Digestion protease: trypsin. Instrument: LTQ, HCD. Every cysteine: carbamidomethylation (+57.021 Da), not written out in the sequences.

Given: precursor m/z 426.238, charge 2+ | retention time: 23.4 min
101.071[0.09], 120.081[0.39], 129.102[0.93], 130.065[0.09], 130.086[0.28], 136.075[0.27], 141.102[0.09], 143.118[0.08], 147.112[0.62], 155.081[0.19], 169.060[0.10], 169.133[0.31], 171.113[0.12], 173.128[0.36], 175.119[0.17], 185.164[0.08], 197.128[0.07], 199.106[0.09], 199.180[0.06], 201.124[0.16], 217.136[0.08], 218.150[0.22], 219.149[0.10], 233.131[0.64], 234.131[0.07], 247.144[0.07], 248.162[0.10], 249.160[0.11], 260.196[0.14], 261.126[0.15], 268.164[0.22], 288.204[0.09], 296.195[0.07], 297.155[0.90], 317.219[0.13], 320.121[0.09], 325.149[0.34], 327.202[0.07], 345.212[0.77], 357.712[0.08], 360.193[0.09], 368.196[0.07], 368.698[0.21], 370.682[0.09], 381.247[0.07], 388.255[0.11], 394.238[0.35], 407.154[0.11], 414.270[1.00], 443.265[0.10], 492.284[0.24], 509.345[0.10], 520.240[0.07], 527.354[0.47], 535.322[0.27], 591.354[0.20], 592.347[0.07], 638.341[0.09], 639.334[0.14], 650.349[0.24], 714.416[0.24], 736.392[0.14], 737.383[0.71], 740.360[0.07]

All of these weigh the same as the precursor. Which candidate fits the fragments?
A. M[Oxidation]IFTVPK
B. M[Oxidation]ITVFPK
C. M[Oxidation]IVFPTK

C = M[Oxidation]IVFPTK. b and y ions matched to peaks: 3 for A, 3 for B and 7 for C.

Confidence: very strong
Fragment matches: Imm-F at 120.081, y1-H2O at 129.102, y1-NH3 at 130.086, y1 at 147.112, b2-CH4SO at 197.128, a2 at 233.131, y2 at 248.162, b2 at 261.126, b3-CH4SO at 296.195, y3-H2O at 327.202, y3 at 345.212, b3 at 360.193, prec-CH4SO^2 at 394.238, b4-CH4SO at 443.265, y4 at 492.284, y5 at 591.354